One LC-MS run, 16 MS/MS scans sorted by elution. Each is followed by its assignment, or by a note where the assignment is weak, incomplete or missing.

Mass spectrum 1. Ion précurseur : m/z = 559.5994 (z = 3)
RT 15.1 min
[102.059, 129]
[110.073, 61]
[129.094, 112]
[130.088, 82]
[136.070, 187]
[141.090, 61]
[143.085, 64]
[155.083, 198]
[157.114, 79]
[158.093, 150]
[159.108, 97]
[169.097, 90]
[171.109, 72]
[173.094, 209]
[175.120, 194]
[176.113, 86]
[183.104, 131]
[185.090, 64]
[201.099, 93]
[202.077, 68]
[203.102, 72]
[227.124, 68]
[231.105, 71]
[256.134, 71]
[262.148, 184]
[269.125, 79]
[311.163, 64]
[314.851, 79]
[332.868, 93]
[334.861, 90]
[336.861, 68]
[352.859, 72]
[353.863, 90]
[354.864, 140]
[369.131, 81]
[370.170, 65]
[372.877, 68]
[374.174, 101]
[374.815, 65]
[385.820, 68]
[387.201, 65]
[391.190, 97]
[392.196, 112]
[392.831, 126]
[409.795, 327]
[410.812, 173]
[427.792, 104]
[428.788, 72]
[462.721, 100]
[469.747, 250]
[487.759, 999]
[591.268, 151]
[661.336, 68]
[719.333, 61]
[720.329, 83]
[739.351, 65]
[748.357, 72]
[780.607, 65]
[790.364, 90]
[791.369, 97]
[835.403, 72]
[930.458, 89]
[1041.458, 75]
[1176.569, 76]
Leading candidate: EANSVTERAQAESER, highly likely
Formula: C65H109N23O29
Mass error: +0.1 ppm
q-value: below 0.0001
Fragment ions:
158.093,y1-NH3+
173.094,a2+
175.120,y1+
374.174,y3-NH3+
391.190,y3+
591.268,y5+
719.333,y6+
790.364,y7+
1176.569,y10+

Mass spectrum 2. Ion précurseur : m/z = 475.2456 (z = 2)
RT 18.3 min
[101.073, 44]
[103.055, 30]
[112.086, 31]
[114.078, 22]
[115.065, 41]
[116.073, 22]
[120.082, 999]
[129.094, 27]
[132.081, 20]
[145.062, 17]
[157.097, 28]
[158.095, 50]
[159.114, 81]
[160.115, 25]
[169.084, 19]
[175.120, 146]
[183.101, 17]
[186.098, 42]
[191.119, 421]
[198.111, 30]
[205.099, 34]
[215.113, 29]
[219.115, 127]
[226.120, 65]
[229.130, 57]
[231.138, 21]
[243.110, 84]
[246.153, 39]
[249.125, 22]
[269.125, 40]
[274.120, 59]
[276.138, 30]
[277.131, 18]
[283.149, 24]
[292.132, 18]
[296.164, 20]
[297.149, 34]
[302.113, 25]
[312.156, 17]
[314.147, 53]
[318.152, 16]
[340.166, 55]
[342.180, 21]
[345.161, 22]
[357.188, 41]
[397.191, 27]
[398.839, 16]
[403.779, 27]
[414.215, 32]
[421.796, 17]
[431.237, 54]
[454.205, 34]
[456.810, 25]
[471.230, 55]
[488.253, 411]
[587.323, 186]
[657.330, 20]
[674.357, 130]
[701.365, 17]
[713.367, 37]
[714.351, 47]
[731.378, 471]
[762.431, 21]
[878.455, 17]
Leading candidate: AFGSVGGQAR, almost certain
Formula: C40H64N14O13
Mass error: -1.1 ppm
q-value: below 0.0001
Fragment ions:
112.086,Imm-R-NH3
120.082,Imm-F
145.062,internal-GS
157.097,internal-VG
158.095,y1-NH3+
175.120,y1+
191.119,a2+
205.099,internal-FG
219.115,b2+
229.130,y2-NH3+
243.110,internal-GGQ
246.153,y2+
274.120,internal-FGS-H2O
276.138,b3+
292.132,internal-FGS
314.147,internal-GGQA
342.180,internal-VGGQ
345.161,b4-H2O+
357.188,y3-NH3+
414.215,y4-NH3+
431.237,y4+
471.230,y5-NH3+
488.253,y5+
587.323,y6+
657.330,y7-NH3+
674.357,y7+
713.367,y8-H2O+
714.351,y8-NH3+
731.378,y8+
878.455,y9+

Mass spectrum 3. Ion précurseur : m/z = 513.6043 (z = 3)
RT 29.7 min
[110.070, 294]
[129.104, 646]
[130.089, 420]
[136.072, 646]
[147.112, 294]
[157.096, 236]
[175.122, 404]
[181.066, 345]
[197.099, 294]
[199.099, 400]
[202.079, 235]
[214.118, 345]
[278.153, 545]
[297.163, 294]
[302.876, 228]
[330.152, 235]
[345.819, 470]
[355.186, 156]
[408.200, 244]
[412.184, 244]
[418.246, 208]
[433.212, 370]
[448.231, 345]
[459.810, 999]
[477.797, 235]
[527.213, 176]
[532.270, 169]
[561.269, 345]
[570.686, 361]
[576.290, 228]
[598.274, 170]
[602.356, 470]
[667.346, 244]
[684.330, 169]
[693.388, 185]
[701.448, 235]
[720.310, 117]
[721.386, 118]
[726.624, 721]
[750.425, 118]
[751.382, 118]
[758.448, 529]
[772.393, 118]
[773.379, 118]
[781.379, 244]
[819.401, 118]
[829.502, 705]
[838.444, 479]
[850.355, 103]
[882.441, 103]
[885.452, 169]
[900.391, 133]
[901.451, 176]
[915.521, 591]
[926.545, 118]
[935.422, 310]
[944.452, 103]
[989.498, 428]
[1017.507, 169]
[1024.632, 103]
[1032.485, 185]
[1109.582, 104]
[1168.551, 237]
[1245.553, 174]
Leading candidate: VNSQSGKGGVAYIMK, highly likely
Formula: C66H111N19O21S
Mass error: -0.8 ppm
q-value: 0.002
Fragment ions:
147.112,y1+
214.118,b2+
278.153,y2+
408.200,b9++
412.184,b4-NH3+
684.330,b7-NH3+
838.444,y8+

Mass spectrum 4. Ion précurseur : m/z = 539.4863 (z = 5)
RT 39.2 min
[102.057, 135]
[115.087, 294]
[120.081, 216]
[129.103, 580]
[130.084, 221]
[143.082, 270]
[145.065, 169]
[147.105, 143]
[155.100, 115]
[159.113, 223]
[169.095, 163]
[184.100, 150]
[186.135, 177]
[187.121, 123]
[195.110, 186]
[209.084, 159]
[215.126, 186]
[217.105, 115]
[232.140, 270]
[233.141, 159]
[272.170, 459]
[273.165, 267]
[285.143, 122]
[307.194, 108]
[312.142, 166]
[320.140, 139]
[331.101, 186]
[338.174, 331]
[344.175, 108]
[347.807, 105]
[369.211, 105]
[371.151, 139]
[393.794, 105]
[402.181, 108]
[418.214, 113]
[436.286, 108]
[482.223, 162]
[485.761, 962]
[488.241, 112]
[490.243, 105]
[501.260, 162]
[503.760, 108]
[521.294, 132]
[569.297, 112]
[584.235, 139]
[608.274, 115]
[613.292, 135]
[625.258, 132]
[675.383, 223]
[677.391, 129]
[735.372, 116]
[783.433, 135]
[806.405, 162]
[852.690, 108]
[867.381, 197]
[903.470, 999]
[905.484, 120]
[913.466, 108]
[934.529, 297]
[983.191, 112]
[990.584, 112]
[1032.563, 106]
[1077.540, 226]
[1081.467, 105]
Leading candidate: AAAQPPLKQLGDNDVSGKPMTVKDGR, about even
Fragment ions:
115.087,a2+
143.082,b2+
232.140,y2+
675.383,y6+
903.470,y8+

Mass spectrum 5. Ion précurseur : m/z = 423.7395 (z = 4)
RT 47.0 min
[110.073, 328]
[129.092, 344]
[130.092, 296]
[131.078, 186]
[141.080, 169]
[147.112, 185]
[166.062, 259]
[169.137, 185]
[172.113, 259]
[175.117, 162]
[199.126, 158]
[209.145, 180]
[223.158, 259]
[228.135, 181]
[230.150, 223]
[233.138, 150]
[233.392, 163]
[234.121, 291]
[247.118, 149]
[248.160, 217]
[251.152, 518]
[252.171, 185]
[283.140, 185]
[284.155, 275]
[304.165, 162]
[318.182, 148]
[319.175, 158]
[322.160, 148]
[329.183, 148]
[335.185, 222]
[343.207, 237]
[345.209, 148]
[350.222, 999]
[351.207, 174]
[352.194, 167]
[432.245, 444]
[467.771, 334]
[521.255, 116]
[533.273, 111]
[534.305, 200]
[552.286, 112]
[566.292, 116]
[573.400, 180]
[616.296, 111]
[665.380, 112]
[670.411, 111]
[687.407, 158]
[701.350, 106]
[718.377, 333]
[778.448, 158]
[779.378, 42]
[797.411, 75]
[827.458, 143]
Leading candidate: IHVVSELVPGQTPSTK, highly likely
Formula: C75H126N20O24
Mass error: +2.1 ppm
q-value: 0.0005
Fragment ions:
110.073,Imm-H
147.112,y1+
223.158,a2+
230.150,y2-H2O+
233.138,b2-H2O+
248.160,y2+
251.152,b2+
283.140,internal-PGQ
350.222,b3+
432.245,y4+
701.350,y7-NH3+
718.377,y7+
778.448,b7+
797.411,y8-H2O+

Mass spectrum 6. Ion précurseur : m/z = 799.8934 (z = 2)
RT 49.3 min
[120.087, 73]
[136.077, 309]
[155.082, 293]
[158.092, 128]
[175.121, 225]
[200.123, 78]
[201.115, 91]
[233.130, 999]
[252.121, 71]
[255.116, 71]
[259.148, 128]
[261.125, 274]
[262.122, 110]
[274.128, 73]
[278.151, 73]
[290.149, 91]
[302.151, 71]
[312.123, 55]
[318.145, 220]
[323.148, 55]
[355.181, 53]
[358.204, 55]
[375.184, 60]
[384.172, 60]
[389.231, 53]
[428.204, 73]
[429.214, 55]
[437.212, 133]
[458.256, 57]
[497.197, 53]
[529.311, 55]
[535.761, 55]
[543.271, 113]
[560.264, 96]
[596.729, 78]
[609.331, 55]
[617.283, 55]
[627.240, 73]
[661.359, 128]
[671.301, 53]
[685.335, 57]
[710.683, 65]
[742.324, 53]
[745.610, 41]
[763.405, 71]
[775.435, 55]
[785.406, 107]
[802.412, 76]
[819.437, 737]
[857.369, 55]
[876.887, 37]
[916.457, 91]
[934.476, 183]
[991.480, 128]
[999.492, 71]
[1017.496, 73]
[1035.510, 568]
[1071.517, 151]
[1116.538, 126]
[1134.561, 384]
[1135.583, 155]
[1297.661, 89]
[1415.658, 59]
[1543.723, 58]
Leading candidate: FGPYVTDGTTNASLR, almost certain
Formula: C70H107N19O24
Mass error: -0.9 ppm
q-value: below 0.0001
Fragment ions:
136.077,Imm-Y
158.092,y1-NH3+
175.121,y1+
302.151,b3+
318.145,internal-GPY
358.204,y3-NH3+
661.359,y6+
802.412,y8-NH3+
819.437,y8+
916.457,y9-H2O+
934.476,y9+
1017.496,y10-H2O+
1035.510,y10+
1134.561,y11+
1297.661,y12+

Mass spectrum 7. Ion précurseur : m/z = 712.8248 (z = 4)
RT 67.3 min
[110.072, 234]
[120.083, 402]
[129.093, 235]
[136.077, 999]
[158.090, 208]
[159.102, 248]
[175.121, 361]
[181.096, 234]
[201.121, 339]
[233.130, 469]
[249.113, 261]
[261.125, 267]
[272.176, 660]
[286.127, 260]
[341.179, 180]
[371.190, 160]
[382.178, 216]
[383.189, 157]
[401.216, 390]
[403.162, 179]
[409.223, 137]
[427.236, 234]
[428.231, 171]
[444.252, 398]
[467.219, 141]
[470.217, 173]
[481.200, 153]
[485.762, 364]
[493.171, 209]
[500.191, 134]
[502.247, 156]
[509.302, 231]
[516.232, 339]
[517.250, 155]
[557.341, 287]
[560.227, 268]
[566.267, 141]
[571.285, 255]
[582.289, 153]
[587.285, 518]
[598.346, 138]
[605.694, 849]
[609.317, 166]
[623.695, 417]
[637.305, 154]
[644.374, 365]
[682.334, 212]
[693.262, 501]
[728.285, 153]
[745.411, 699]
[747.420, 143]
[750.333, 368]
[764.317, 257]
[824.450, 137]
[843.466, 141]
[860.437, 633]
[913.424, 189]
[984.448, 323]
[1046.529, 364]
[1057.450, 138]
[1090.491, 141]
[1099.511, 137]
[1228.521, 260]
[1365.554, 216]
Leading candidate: TKEFFGLAPYEAEHEDAYYADEPR, highly likely
Formula: C130H178N30O43
Mass error: +1.3 ppm
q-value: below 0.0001
Fragment ions:
110.072,Imm-H
120.083,Imm-F
136.077,Imm-Y
158.090,y1-NH3+
175.121,y1+
272.176,y2+
341.179,b3-H2O+
401.216,y3+
516.232,y4+
587.285,y5+
750.333,y6+
913.424,y7+
984.448,y8+
1228.521,y10+
1365.554,y11+

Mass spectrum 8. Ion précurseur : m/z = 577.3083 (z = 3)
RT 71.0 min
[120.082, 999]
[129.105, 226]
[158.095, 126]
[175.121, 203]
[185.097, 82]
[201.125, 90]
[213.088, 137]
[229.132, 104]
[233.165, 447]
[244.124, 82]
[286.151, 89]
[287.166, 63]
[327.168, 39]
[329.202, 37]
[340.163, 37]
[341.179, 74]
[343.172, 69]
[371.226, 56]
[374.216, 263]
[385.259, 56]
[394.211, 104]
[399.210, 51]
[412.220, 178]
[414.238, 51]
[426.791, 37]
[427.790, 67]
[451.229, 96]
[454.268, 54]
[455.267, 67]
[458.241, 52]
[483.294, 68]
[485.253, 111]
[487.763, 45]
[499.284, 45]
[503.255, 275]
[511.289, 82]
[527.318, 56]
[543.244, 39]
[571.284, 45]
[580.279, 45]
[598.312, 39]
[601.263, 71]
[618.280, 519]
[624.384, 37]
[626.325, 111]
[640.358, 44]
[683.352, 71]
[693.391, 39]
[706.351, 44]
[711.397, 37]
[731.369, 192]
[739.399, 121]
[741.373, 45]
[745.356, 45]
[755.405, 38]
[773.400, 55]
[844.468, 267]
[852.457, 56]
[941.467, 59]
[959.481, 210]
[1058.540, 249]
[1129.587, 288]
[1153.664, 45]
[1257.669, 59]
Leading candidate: FLPDKAVDLIDEAGAR, almost certain
Formula: C77H124N20O25
Mass error: -0.9 ppm
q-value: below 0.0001
Fragment ions:
120.082,Imm-F
158.095,y1-NH3+
175.121,y1+
213.088,internal-PD
229.132,y2-NH3+
233.165,a2+
286.151,y3-NH3+
374.216,y4+
412.220,internal-PDKA
414.238,internal-DKAV
454.268,internal-LPDK
458.241,y13+++
485.253,y5-H2O+
503.255,y5+
511.289,internal-PDKAV
601.263,y6-NH3+
618.280,y6+
731.369,y7+
844.468,y8+
941.467,y9-H2O+
959.481,y9+
1058.540,y10+
1129.587,y11+
1257.669,y12+

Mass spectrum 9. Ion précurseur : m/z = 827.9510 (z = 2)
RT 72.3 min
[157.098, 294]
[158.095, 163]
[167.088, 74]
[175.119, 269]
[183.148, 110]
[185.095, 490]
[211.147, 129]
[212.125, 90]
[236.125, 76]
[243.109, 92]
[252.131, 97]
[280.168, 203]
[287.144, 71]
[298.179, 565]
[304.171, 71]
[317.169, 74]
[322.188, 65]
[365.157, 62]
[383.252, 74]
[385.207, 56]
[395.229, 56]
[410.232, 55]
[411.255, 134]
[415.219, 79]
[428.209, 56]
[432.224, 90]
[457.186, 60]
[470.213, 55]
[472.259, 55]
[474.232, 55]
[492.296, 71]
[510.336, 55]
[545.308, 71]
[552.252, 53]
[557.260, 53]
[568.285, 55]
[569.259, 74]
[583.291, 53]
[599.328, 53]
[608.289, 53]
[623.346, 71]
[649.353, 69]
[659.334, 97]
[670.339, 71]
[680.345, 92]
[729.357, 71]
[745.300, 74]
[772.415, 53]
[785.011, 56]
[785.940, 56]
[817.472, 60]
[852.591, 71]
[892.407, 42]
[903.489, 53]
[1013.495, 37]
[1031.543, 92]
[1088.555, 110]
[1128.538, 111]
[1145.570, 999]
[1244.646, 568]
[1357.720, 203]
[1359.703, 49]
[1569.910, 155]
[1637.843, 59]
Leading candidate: SPILVGGQMLNLQER, almost certain
Formula: C71H123N21O22S
Mass error: +0.1 ppm
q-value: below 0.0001
Fragment ions:
157.098,a2+
158.095,y1-NH3+
175.119,y1+
185.095,b2+
211.147,internal-PI
243.109,internal-GGQ
280.168,b3-H2O+
298.179,b3+
411.255,b4+
432.224,y3+
472.259,internal-MLNL
510.336,b5+
545.308,y4+
903.489,y7+
1031.543,y8+
1088.555,y9+
1128.538,y10-NH3+
1145.570,y10+
1244.646,y11+
1357.720,y12+

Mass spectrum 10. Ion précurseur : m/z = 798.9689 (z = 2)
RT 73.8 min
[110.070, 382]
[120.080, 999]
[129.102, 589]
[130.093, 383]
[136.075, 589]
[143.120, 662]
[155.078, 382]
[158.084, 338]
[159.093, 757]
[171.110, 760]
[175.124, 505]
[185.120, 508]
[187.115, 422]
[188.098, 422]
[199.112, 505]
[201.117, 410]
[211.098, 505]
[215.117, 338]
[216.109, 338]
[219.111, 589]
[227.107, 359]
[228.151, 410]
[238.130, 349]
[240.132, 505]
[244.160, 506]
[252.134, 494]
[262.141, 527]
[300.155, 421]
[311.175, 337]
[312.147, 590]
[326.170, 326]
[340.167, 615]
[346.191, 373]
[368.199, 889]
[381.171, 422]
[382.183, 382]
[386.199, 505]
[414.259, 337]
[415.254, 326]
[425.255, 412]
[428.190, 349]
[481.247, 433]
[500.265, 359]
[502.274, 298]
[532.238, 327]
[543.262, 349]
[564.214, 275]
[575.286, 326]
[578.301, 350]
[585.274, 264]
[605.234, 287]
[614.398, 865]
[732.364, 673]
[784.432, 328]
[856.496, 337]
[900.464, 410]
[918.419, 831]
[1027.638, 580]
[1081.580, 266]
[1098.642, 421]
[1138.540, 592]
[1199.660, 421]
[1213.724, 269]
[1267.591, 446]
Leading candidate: GLNTLADAVKVTLGPK, highly likely
Formula: C71H125N19O22
Mass error: -0.9 ppm
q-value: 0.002
Fragment ions:
129.102,y1-H2O+
143.120,a2+
171.110,b2+
368.199,b4-H2O+
386.199,b4+
614.398,y6+
1098.642,y11+

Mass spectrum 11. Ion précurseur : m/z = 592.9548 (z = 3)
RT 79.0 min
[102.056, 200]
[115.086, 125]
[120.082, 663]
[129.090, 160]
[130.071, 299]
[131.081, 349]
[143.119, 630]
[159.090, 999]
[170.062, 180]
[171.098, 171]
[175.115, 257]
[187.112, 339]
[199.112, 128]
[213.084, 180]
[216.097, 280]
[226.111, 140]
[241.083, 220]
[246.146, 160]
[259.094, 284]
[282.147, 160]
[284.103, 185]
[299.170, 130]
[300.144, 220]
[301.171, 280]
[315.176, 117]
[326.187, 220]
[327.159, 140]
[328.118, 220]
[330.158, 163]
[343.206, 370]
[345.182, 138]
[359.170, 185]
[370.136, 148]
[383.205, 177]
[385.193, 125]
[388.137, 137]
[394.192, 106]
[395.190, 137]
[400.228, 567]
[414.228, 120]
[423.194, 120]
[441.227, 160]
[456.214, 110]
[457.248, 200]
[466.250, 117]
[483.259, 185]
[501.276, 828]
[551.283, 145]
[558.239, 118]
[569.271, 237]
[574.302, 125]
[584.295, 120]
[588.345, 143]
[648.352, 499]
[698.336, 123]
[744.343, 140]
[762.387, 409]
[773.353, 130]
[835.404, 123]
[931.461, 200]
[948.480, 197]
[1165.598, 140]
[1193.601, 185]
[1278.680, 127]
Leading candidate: SAGIEEELWNFTGPAR, highly likely
Formula: C79H117N21O26
Mass error: -3.0 ppm
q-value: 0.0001
Fragment ions:
102.056,Imm-E
120.082,Imm-F
131.081,a2+
159.090,Imm-W
216.097,b3+
326.187,y3-NH3+
343.206,y3+
383.205,y4-NH3+
388.137,internal-EEE
400.228,y4+
483.259,y5-H2O+
501.276,y5+
648.352,y6+
762.387,y7+

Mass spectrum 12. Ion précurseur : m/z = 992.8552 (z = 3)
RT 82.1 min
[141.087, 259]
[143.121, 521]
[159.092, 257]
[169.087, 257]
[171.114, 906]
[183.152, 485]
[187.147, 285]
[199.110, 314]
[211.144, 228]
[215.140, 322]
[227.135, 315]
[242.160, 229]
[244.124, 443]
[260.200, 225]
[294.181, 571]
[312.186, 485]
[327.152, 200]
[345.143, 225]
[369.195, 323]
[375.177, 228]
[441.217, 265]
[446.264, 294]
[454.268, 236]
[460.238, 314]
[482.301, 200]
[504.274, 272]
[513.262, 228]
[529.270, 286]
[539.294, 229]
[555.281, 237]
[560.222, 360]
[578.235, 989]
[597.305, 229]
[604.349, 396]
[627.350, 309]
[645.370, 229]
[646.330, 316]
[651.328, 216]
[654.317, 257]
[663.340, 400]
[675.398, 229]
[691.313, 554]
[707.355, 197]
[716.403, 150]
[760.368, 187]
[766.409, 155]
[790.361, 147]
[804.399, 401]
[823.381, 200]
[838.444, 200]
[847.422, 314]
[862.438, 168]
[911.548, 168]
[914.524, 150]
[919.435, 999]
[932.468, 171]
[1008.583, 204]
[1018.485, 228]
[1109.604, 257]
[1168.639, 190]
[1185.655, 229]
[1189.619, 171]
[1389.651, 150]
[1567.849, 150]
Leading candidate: AVVPNDGGHIIDPEVGSPITGLYATGWIK, about even
Fragment ions:
143.121,a2+
159.092,Imm-W
171.114,b2+
260.200,y2+
604.349,y5+
675.398,y6+
838.444,y7+
847.422,b9+
1109.604,y10+

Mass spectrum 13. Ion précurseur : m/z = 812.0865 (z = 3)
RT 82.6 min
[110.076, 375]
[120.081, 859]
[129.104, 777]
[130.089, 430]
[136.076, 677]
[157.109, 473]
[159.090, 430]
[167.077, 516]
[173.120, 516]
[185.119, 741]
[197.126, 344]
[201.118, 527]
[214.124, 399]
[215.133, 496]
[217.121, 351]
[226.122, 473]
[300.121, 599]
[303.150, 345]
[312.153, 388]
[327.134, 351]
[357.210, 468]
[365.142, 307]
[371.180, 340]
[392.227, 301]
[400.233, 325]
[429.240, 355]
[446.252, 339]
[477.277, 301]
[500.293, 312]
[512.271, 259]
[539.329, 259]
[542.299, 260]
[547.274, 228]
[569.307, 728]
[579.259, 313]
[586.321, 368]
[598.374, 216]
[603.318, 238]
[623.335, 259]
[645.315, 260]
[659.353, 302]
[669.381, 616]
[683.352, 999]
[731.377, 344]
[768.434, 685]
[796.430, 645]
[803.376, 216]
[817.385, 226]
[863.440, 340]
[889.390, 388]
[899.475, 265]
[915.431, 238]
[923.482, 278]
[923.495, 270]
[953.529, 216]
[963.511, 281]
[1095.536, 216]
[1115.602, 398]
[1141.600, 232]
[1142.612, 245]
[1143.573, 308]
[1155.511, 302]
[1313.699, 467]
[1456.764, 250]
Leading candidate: SIRPDNIPSYLGVAAQEFDLTK, highly likely
Formula: C109H172N28O35
Mass error: -6.7 ppm
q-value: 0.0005
Fragment ions:
120.081,Imm-F
136.076,Imm-Y
569.307,b5+
623.335,y5+
683.352,b6+
768.434,a7+
796.430,b7+
1143.573,b10+
1313.699,b12+

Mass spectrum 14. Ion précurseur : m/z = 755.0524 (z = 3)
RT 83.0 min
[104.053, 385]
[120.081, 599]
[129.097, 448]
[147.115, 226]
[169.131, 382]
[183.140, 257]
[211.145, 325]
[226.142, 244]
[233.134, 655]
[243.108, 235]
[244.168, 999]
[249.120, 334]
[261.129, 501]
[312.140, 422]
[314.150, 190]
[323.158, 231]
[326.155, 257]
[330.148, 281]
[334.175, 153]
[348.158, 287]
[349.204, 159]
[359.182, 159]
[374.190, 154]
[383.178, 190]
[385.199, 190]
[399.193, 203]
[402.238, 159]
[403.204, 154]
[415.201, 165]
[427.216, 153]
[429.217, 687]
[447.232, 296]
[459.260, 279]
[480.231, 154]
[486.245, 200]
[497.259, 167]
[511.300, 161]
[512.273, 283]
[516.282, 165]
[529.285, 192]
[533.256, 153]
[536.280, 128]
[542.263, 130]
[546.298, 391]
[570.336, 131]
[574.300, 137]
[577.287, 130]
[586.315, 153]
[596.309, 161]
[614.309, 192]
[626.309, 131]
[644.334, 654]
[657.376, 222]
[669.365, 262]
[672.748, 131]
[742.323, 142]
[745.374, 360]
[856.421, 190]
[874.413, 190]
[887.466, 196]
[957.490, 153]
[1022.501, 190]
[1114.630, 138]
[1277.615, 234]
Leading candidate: M[Oxidation]LSVVPLMAGGGLFETGAGGSAPK, almost certain
Formula: C99H163N25O31S2
Mass error: -1.5 ppm
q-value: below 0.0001
Fragment ions:
104.053,Imm-M
120.081,Imm-F
147.115,y1+
211.145,internal-PL
233.134,a2+
244.168,y2+
261.129,b2+
330.148,b3-H2O+
348.158,b3+
402.238,y4+
429.217,b4-H2O+
447.232,b4+
459.260,y5+
516.282,y6+
546.298,b5+
596.309,y13++
644.334,y8+
745.374,y9+
856.421,y10-H2O+
887.466,b8+

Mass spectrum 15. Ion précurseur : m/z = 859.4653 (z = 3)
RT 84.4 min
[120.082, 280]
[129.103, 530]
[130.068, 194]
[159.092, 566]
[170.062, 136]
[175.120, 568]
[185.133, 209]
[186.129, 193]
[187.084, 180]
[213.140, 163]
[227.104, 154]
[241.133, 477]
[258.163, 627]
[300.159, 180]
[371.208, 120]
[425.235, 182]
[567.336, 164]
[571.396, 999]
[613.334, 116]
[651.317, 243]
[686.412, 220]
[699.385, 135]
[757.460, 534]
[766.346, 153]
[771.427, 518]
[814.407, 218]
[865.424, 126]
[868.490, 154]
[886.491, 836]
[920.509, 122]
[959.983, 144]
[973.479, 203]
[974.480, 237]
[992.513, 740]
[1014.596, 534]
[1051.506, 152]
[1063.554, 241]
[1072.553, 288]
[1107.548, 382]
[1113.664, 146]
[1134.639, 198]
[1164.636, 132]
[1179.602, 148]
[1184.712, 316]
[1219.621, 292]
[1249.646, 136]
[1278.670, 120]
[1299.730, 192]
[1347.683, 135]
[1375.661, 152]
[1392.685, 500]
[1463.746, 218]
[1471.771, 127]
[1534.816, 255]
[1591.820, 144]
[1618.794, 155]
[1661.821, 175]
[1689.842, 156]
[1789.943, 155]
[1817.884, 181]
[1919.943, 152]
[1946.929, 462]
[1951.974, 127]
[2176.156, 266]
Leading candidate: WVDGPNRPELLDAVKEADALLVR, highly likely
Formula: C115H186N32O35
Mass error: -0.7 ppm
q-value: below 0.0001
Fragment ions:
159.092,Imm-W
175.120,y1+
258.163,a2+
300.159,internal-LDA
571.396,y5+
686.412,y6+
757.460,y7+
868.490,y8-H2O+
886.491,y8+
1014.596,y9+
1051.506,b9+
1113.664,y10+
1184.712,y11+
1299.730,y12+
1375.661,b12-NH3+
1392.685,b12+
1463.746,b13+

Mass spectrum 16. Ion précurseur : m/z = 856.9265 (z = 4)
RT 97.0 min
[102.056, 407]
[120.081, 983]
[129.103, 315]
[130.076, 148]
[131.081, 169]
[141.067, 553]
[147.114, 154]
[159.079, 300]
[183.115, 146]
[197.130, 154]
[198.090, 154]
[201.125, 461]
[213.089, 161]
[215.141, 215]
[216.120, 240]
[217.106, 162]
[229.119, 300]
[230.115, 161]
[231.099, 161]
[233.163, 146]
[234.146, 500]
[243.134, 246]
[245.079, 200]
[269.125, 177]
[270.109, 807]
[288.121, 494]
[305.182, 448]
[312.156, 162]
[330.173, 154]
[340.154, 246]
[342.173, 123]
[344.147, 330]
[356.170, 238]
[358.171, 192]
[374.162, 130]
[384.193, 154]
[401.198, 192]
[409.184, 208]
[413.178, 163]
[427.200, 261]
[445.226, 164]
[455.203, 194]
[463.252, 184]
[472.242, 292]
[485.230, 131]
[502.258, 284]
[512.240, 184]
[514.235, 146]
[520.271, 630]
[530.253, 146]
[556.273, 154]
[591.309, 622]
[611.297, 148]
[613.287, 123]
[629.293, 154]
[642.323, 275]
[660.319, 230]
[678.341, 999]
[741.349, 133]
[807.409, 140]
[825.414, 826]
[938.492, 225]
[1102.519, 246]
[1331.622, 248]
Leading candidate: GTEIEVEDITQATEESLKDIDVALFSAGGTASK, highly likely
Formula: C146H238N36O58
Mass error: -0.3 ppm
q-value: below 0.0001
Fragment ions:
102.056,Imm-E
120.081,Imm-F
129.103,y1-H2O+
131.081,a2+
141.067,b2-H2O+
147.114,y1+
159.079,b2+
183.115,internal-SL-H2O
197.130,internal-IT-H2O
201.125,internal-SL
213.089,internal-TE-H2O
215.141,internal-IT
229.119,internal-EV
230.115,internal-TQ
231.099,internal-TE
234.146,y2+
243.134,internal-EI
245.079,internal-ED
270.109,b3-H2O+
288.121,b3+
305.182,y3+
344.147,internal-VED
401.198,b4+
463.252,y5+
472.242,internal-KDID
502.258,y6-H2O+
512.240,b5-H2O+
520.271,y6+
530.253,b5+
591.309,y7+
611.297,b6-H2O+
660.319,y8-H2O+
678.341,y8+
807.409,y9-H2O+
825.414,y9+
938.492,y10+

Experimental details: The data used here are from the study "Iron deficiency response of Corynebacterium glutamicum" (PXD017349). Sample from Corynebacterium glutamicum ATCC 13032. Experimental condition: strain: ATCC 13032; genotype: wild type; material: cells; medium: glucose minimal medium; time: late exponential phase; treatment: regular iron; dose: 36 µM iron. The protease used was trypsin. Acquisition instrument: TripleTOF 6600.